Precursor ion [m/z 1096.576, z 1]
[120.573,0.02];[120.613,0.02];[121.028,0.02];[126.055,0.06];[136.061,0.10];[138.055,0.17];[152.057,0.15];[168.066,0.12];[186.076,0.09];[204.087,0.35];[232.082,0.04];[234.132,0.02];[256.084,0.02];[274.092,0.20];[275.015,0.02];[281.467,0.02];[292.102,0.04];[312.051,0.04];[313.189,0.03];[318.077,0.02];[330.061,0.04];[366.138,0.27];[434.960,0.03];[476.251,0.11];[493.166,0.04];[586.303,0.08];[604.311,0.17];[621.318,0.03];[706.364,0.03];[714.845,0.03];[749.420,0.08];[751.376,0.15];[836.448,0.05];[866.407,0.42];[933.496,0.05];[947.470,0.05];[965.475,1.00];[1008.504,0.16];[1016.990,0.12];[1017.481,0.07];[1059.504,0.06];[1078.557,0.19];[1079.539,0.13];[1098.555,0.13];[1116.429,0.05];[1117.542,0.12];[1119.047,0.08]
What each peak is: 621.318 y5; 749.420 y6 +K; 836.448 y7 +S; 933.496 y8 +P; 476.251 b4; 604.311 b5 +Q; 751.376 b6 +F; 866.407 b7 +D; 965.475 b8 +V; 586.303 b5-H2O; 947.470 b8-H2O; 1078.557 prec-H2O; 1079.539 prec-NH3; 313.189 int(PSK)
Hits:
1. YPSKQFDVL [0.99]
Monoisotopic mass: 1095.5601 Da
Explained intensity: 48%
Source protein: ER membrane protein complex subunit 1 (EMC1, Q8N766)
Protein positions: 948-956
Order not fixed by the main ion series: none

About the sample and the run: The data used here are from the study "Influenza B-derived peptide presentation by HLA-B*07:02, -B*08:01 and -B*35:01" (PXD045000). Origin (species): Homo sapiens. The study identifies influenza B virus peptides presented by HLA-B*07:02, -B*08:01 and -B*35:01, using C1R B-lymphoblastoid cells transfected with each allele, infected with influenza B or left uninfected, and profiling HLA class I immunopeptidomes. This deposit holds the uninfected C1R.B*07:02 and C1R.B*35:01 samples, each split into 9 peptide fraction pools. Sample details: strain: C1R.B*35:01; material: B-lymphoblastoid cells; genotype: transfected with HLA-B*35:01; treatment: uninfected; extract: HLA class I peptides immunopurified with W6/32 antibody; fraction: pool 1. The peptides were measured without protease digestion. Analysis was carried out on Q Exactive.